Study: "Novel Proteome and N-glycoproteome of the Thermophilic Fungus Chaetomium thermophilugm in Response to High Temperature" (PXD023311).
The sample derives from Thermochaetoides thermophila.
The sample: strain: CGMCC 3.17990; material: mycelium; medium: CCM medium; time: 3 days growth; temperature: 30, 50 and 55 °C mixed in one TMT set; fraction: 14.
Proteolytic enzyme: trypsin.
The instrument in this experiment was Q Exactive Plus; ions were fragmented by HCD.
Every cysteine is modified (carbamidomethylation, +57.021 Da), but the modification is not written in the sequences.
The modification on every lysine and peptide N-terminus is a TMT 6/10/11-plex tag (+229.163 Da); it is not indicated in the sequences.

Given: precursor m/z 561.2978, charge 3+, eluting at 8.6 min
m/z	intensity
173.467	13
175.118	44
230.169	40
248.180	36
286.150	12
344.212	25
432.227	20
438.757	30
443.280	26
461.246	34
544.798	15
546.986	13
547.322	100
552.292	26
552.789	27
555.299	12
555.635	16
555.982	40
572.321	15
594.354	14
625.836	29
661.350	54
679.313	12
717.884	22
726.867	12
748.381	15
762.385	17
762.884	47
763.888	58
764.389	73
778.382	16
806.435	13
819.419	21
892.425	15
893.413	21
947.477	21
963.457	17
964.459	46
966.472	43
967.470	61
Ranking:
1. SDKPQEYSGGR | 90%
Error: -7.2 ppm | Bonds covered: 4 of 10 | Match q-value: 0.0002 | Species: Chaetomium thermophilum
Identified fragments: 175.118: y1, 230.169: cleaved tag, 432.227: b2, 555.299: parent-H2O(3+), 555.635: parent-H2O(3+) isotope, 572.321: b6(2+), 625.836: y9(2+), 893.413: y8